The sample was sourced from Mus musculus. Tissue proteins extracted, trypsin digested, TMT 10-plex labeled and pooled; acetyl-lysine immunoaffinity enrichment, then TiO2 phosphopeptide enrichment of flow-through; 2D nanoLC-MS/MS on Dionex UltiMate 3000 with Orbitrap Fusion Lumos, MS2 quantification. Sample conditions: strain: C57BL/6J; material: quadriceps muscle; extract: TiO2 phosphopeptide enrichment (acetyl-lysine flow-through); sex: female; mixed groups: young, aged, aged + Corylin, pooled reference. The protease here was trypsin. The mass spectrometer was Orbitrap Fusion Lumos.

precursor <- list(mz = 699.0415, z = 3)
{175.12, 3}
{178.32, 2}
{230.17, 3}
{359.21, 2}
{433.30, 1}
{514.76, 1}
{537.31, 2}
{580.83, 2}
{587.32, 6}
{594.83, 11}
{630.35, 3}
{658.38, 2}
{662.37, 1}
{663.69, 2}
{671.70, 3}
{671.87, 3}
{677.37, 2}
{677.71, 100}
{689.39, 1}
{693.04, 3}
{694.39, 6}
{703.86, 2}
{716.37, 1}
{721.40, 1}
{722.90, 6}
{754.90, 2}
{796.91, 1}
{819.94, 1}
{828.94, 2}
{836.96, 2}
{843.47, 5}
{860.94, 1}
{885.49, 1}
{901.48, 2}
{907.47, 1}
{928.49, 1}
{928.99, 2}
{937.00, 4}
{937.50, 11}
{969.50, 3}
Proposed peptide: (tmt)-Q(deam)LDEK(tmt)DAM(ox)VSQLSR
Match confidence: 99%
Runners-up: n/a
Mods: a TMT 6/10/11-plex tag on the N-terminus, deamidation on Q1, a TMT 6/10/11-plex tag on K5 and oxidation on M8 | Chemical formula: C82[13C]8H153N21[15N]2O31S | Precursor mass error: -0.3 ppm | Share of listed intensity explained: 73% | Cleavages seen: 10 of 13 | Protein match: Myosin-4 (Myh4, Q5SX39) | Location: 1294-1307 | Organism: Mus musculus
Peaks accounted for: prec-CH4SO^3 (677.71) | b6^2 (594.83) | y11-CH4SO^2 (722.90) | b3 (587.32) | y8-CH4SO (843.47) | intact tag (230.17) | prec-H2O^3 (693.04) | b7^2 (630.35) | y1 (175.12) | y11^2 (754.90) | b8^2 (703.86) | b1 (359.21) | b5^2 (537.31) | y8 (907.47) | b11^2 (860.94) | b4 (716.37) | y6 (689.39) | b10^2 (796.91)